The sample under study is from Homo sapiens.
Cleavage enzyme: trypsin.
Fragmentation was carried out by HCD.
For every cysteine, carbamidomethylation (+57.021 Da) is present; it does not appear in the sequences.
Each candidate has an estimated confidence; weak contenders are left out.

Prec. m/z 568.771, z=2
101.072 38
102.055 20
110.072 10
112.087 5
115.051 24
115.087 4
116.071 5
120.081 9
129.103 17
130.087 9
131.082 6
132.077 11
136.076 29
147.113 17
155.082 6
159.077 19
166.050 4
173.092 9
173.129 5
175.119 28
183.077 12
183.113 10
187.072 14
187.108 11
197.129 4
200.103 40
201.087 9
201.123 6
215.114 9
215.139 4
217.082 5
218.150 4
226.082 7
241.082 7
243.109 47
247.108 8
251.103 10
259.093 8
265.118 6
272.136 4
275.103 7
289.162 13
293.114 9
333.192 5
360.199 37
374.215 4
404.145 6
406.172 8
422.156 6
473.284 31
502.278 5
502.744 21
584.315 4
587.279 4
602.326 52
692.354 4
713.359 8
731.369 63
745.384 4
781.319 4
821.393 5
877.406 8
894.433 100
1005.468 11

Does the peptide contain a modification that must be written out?
Yes, this peptide has carbamylation on the N-terminus.

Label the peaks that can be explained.
175.119 = y1 +R, 289.162 = y2 +N, 360.199 = y3 +A, 473.284 = y4 +I, 602.326 = y5 +E, 731.369 = y6 +E, 894.433 = y7 +Y, 115.051 = b1 +(+43.01)-A, 243.109 = b2 +Q, 406.172 = b3 +Y, 272.136 = y2-17, 584.315 = y5-18, 713.359 = y6-18, 877.406 = y7-17, 1005.468 = y8-17, 502.744 = y8-18(2+), 226.082 = b2-17, 215.114 = a2, 241.082 = EE-18 internal, 259.093 = EE internal, 265.118 = YE-28 internal, 275.103 = YE-18 internal, 293.114 = YE internal, 404.145 = YEE-18 internal, 422.156 = YEE internal, 101.072 = immonium Q, 102.055 = immonium E, 112.087 = immonium R-17, 136.076 = immonium Y

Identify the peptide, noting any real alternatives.
(+43.01)-AQYEEIANR, probability 99%

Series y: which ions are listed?
y1, y2, y3, y4, y5, y6 and y7.